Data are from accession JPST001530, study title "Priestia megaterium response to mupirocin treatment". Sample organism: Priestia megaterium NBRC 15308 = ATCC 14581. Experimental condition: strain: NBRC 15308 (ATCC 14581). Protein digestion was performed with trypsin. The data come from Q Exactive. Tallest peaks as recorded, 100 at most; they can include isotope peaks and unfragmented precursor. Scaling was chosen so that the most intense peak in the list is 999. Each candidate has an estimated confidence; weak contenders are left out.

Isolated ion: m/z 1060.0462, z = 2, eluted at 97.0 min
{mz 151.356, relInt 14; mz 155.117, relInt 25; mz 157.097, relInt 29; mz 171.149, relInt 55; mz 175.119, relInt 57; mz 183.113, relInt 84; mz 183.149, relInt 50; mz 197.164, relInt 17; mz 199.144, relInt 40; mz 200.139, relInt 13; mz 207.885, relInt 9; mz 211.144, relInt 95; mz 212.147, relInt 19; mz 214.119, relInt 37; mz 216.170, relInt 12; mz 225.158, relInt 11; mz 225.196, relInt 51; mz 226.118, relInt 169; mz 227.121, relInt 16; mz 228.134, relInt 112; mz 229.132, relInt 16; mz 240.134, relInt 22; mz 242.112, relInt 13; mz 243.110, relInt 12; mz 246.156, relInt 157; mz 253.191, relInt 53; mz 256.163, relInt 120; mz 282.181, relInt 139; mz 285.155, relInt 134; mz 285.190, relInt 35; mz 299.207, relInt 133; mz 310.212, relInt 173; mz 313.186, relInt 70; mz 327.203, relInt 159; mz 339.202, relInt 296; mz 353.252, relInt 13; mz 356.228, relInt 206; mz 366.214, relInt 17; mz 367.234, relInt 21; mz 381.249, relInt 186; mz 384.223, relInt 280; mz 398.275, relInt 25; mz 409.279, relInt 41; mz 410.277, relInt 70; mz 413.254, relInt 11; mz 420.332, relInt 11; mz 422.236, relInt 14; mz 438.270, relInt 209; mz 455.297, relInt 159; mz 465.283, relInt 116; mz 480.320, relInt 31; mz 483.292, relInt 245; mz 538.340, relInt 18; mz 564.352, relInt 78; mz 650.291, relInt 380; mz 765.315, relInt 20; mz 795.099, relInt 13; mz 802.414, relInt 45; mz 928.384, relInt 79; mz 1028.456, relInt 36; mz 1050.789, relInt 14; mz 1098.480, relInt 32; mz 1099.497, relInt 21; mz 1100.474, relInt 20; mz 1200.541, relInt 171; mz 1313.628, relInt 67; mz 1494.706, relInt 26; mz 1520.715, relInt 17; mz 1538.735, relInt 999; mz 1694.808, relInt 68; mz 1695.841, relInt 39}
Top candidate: VVAGVGVPQITAVYDCATEAR
Confidence: 85%
Modified residues: none; Formula: C92H151N25O30S; Calculated mass: 2118.0779 Da; Protein match: Inosine-5'-monophosphate dehydrogenase (guaB, A0A0B6AHX8); Location: 312-332; Precursor neutral mass: 2118.078 Da; Order not shown by the fragments: A3-G4, V5-G6, V7-T11, A12-V13, C16-E19
Explained peaks: 171.149 -> a2, 175.119 -> y1, 199.144 -> b2, 214.119 -> GVG internal, 228.134 -> VAG internal, 229.132 -> y2-NH3, 246.156 -> y2, 256.163 -> VGV internal, 285.155 -> AGVG internal, 299.207 -> a4, 313.186 -> GVGV internal, 327.203 -> b4, 339.202 -> PQI internal, 438.270 -> VPQI internal, 455.297 -> a6, 465.283 -> b6-H2O, 483.292 -> b6, 564.352 -> b7-H2O, 650.291 -> y6, 765.315 -> y7, 928.384 -> y8, 1098.480 -> y10, 1520.715 -> y14-NH3